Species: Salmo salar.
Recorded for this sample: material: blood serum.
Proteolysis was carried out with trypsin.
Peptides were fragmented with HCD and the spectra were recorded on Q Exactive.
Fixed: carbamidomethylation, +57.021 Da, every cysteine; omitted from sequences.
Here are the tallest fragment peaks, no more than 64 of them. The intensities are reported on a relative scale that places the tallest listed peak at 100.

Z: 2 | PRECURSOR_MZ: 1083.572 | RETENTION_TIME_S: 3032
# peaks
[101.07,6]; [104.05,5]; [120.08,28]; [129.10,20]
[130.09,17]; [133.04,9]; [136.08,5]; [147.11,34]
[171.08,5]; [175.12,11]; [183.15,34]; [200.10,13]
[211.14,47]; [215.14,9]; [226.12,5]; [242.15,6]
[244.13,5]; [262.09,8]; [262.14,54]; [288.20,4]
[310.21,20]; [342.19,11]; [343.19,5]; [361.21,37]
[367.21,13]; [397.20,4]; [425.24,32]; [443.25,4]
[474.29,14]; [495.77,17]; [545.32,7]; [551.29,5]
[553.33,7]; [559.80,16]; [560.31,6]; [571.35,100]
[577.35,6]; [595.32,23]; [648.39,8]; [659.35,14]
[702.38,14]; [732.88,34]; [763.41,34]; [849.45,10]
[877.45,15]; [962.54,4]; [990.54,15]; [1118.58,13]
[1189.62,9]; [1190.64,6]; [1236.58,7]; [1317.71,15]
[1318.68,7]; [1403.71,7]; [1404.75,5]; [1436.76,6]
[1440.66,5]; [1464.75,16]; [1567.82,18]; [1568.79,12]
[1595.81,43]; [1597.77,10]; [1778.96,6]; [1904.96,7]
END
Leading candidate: [-17.0265]-QVRPIADNLQAQFMPLVDK
Confidence in the match: confident, 99%
Formula: C97H156N26O28S; Matched intensity: 84%; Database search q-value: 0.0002; Precursor neutral mass: 2165.129 Da
Fragment assignments: 571.35 [y5], 262.14 [y2], 211.14 [int. PI], 1595.81 [b14], 361.21 [y3], 147.11 [y1], 732.88 [b13++], 183.15 [int. PI-CO], 763.41 [b7], 425.24 [int. PLVD], 120.08 [immonium F], 595.32 [b11++], 129.10 [y1-H2O], 310.21 [int. PLV], 130.09 [y1-NH3], 495.77 [b9++], 1464.75 [b13], 559.80 [b10++], 877.45 [b8], 1317.71 [b12], 990.54 [b9], 474.29 [y4], 702.38 [y6], 659.35 [b12++], 367.21 [b3], 200.10 [int. QA], 1118.58 [b10], 342.19 [int. MPL], 849.45 [y7], 1189.62 [b11], 648.39 [b6], 553.33 [y5-H2O], 1403.71 [y12], 242.15 [int. LQ], 577.35 [b5], 560.31 [b5-NH3], 101.07 [immonium Q], 244.13 [y2-H2O], 551.29 [b10-NH3++], 104.05 [immonium M], 343.19 [y3-H2O], 962.54 [a9]